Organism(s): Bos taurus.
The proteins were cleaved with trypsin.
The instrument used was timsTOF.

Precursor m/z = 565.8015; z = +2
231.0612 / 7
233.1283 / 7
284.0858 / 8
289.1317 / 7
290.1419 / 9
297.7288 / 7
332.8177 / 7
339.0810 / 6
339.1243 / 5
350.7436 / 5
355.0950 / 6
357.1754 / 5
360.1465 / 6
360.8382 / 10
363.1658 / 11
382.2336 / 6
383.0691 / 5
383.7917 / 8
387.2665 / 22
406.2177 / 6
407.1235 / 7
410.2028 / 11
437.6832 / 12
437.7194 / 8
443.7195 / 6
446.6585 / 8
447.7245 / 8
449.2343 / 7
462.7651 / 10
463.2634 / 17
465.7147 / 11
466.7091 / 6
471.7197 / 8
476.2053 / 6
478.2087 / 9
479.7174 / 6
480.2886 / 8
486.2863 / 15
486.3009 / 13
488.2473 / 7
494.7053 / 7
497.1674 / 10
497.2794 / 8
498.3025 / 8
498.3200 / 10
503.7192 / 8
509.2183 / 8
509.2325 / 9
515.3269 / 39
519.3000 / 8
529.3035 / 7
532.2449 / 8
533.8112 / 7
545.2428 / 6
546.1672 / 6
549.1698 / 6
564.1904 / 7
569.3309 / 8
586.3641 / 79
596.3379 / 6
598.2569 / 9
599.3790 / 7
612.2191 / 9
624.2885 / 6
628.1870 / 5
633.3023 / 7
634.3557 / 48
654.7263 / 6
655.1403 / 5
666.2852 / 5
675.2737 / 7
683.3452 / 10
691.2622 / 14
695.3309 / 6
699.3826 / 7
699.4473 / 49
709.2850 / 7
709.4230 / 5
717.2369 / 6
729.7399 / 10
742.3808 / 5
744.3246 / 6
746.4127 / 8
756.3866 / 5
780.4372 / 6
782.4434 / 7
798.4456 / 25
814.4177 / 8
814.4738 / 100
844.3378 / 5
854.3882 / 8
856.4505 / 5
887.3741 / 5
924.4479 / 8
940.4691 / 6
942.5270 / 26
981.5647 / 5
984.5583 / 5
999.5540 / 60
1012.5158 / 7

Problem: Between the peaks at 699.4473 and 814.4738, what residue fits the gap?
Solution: Between the peaks lies a gap of 115.0265, matching aspartate (D), for which the residue mass is 115.0269.

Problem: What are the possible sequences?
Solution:
  MGQDLAQVLR [very high]

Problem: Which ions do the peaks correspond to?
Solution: y3 387.2665, y4 515.3269, y5 586.3641, y6 699.4473, y7 814.4738, y8 942.5270, y9 999.5540, b7 744.3246, y4-NH3 498.3025, y8-H2O²⁺ 462.7651, b6-H2O 598.2569, a3 289.1317, int(QDL) 357.1754

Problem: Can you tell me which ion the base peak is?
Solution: It is y7 at m/z 814.4738: the last 7 residues (DLAQVLR), charge 1+.

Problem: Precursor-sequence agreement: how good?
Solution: The calculated value is m/z 565.8030, and the resulting error is -2.6 ppm.

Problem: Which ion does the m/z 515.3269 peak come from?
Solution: That's y4 at m/z 515.3269, in other words the last 4 residues (QVLR), charge 1+.

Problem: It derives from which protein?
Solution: Integrin beta (ITGB4, E1B864), residues 152 to 161.